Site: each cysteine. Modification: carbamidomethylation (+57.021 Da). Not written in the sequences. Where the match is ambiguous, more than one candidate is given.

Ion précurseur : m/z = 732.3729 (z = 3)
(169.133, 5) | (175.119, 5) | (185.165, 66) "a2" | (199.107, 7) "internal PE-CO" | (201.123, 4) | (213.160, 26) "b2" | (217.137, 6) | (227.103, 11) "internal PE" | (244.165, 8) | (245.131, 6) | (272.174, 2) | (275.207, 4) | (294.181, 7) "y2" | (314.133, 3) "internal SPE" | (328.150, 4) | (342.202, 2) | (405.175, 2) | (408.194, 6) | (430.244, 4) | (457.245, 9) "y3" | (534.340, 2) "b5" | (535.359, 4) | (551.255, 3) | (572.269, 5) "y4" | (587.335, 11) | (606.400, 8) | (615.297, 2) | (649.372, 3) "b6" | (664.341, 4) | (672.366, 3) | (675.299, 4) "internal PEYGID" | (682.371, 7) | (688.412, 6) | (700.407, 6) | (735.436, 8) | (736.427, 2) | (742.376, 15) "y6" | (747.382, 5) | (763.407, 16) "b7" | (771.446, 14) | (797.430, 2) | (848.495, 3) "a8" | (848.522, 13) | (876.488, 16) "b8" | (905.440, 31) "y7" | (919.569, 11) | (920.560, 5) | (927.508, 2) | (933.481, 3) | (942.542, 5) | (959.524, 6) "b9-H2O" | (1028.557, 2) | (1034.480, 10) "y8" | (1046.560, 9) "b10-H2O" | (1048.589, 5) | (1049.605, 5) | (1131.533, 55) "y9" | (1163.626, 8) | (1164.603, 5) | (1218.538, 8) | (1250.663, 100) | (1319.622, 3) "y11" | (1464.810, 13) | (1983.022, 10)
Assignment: IVAIHDNITSPEYGIDYFK (confidence 99%)
Mods: none; Calculated monoisotopic mass: 2194.0946 Da; Error: +1.0 ppm; Bonds covered: 12 of 18; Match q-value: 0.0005; Protein's organism: Nematostella vectensis; Observed mass: 2194.097 Da; Residues whose order the peaks leave open: I1-V2, A3-H5, T9-S10, G14-I15, F18-K19

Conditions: The sample was prepared from Nematostella vectensis. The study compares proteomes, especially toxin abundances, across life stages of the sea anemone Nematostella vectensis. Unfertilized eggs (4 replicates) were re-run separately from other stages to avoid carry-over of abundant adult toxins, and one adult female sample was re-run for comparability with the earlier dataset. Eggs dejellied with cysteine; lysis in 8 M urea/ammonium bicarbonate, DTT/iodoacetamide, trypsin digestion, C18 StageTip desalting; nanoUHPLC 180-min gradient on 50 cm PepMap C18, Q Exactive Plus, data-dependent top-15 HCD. Protein digestion was performed with trypsin. The software merged each recognised isotope cluster into one peak at charge 1.